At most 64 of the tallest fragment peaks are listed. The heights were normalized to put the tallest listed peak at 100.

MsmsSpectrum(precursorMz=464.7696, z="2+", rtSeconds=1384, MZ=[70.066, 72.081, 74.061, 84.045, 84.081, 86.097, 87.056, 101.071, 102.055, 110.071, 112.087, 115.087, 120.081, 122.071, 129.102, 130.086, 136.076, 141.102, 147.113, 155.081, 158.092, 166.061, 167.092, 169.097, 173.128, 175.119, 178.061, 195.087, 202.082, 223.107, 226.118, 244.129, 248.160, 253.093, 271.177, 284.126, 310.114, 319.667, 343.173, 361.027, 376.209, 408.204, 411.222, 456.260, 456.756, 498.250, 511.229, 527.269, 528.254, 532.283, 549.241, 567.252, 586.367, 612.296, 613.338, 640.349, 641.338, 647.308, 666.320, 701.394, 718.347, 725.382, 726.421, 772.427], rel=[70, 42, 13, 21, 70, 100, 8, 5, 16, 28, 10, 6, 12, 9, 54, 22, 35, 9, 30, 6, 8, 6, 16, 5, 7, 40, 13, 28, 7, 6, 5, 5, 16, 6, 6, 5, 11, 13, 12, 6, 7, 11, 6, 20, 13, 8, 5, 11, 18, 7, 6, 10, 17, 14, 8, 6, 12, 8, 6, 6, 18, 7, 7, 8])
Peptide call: RADANILR (confidence 99%)
Chemical formula: C38H69N15O12 | Calculated mass: 927.5250 Da | Error: -0.4 ppm | Measured neutral mass: 927.525 Da | Stretches of unproven order: A4-N5
Peak labels: 86.097 is immonium L/I, 175.119 is y1, 456.260 is parent-17(2+), 528.254 is b5, 586.367 is y5, 641.338 is b6, 343.173 is b3, 112.087 is immonium R-17, 772.427 is y7, 87.056 is immonium N, 158.092 is y1-17, 613.338 is a6, 271.177 is y2-17, 701.394 is y6, 511.229 is b5-17
Probably co-isolated: GHDKEVLNSYTK/3 at m/z 464.24, with 147.113 is y1, 195.087 is b2, 248.160 is y2, 310.114 is b3, 411.222 is y3, 567.252 is b5, 612.296 is y5, 666.320 is b6, 725.382 is y6

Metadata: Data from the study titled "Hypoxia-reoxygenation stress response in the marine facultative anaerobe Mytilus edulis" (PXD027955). Sample from Mytilus edulis. Conditions of this sample: material: digestive gland mitochondria; extract: phosphoprotein enrichment; treatment: normoxic control. The peptides come from proteins digested with trypsin. Acquisition instrument: Q Exactive.